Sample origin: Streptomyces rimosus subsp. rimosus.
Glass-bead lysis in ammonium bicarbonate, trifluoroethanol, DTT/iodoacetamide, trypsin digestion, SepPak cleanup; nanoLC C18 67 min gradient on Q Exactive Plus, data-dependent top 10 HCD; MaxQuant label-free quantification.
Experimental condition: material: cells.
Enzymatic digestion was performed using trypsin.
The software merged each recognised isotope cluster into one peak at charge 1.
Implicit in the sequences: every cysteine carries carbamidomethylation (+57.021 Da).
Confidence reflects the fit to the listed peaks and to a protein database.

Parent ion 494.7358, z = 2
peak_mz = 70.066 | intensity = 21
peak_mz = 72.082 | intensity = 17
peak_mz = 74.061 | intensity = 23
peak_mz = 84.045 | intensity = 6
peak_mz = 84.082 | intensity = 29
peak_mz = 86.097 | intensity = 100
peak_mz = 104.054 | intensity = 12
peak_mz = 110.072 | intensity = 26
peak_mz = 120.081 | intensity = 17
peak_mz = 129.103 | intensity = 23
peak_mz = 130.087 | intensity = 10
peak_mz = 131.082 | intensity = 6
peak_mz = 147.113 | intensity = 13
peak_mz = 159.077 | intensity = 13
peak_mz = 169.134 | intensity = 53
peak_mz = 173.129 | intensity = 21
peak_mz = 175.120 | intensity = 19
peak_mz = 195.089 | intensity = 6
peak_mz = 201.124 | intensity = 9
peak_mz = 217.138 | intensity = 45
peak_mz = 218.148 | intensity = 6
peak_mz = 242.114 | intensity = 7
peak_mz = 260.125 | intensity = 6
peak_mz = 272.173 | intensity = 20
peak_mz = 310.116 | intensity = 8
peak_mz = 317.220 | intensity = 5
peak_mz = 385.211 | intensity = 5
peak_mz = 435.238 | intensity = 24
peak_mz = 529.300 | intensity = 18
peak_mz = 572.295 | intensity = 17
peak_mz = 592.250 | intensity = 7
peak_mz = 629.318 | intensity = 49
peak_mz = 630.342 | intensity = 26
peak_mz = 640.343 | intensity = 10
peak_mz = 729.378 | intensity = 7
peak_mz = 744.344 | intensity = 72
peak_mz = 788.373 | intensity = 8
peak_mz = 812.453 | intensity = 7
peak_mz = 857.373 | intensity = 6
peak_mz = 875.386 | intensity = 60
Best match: IMDGHYPR
Match confidence: confident, 99%
Elemental formula: C43H65N13O12S
Intensity explained: 58%
Bond coverage: 7 of 7
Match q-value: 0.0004
Organism: Streptomyces rimosus
Neutral mass: 987.457 Da
Order not fixed by the main ion series: none
Interpreted peaks: 86.097: imm L/I, 744.344: y_6, 875.386: y_7, 629.318: y_5, 217.138: a_2, 110.072: imm H, 435.238: y_3, 70.066: imm P, 272.173: y_2, 175.120: y_1, 572.295: y_4, 104.054: imm M, 310.116: int(DGH), 857.373: y_7-H2O, 195.089: int(GH)